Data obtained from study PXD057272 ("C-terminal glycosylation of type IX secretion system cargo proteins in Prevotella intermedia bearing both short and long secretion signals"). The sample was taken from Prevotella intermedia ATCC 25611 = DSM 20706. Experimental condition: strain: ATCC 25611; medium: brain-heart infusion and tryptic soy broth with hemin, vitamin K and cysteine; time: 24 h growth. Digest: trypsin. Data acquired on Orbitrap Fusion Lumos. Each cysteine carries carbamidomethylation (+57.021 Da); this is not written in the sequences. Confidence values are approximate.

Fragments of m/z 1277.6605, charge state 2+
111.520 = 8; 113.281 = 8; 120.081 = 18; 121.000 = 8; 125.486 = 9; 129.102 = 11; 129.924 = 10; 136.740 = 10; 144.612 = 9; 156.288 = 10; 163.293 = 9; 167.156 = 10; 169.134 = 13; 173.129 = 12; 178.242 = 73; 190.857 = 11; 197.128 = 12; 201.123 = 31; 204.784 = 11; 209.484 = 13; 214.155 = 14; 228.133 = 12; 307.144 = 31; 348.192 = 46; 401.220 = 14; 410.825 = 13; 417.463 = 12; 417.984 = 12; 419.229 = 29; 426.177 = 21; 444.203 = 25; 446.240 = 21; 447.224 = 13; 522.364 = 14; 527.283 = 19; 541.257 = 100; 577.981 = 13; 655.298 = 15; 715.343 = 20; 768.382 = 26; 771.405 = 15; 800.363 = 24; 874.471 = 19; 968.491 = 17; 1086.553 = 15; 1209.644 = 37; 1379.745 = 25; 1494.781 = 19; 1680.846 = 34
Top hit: SIFALDNLWDGLGALTVLNPHCK
Match confidence: 99%
Mods: only the fixed ones
Monoisotopic mass: 2553.3050 Da
Matched intensity: 55%
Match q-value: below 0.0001
Measured neutral mass: 2553.306 Da
Annotation: 120.081 imm(F) | 129.102 y1-18 | 173.129 a2 | 201.123 b2 | 228.133 internal NL | 307.144 y2 | 348.192 b3 | 401.220 b4-18 | 419.229 b4 | 444.203 y3 | 447.224 internal FALD | 541.257 y4 | 655.298 y5 | 768.382 y6 | 874.471 b8 | 968.491 y8 | 1209.644 y11 | 1379.745 y13 | 1494.781 y14 | 1680.846 y15